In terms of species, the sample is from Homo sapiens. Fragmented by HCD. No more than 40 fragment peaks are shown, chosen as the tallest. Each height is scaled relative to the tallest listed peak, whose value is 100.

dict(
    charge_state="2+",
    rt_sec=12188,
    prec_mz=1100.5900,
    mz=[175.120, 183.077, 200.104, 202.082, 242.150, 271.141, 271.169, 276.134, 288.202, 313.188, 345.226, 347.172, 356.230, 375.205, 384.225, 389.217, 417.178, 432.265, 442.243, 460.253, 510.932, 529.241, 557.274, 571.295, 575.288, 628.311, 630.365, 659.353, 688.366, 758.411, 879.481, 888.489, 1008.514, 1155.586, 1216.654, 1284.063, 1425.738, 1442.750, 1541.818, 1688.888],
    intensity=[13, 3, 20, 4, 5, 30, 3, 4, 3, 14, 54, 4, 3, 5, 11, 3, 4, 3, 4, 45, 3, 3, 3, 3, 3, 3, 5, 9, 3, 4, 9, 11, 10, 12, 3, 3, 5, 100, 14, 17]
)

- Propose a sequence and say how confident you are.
  1. AQALQFVPETQVSLLDN(+0.98)GLR [0.99]

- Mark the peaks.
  {"175.12": "y1 +R", "288.20": "y2 +L", "345.23": "y3 +G", "460.25": "y4 +N(+0.98)", "688.37": "y6 +LD", "888.49": "y8 +SL", "1216.65": "y11 +TQV", "1442.75": "y13 +PE", "1541.82": "y14 +V", "1688.89": "y15 +F", "200.10": "b2 +AQ", "271.14": "b3 +A", "384.23": "b4 +L", "659.35": "b6 +QF", "442.24": "y4-H2O", "557.27": "y5-H2O", "1425.74": "y13-NH3", "183.08": "b2-NH3", "356.23": "a4", "242.15": "internal-LQ", "276.13": "internal-QF", "313.19": "internal-QAL", "375.21": "internal-QFV", "389.22": "internal-LQF"}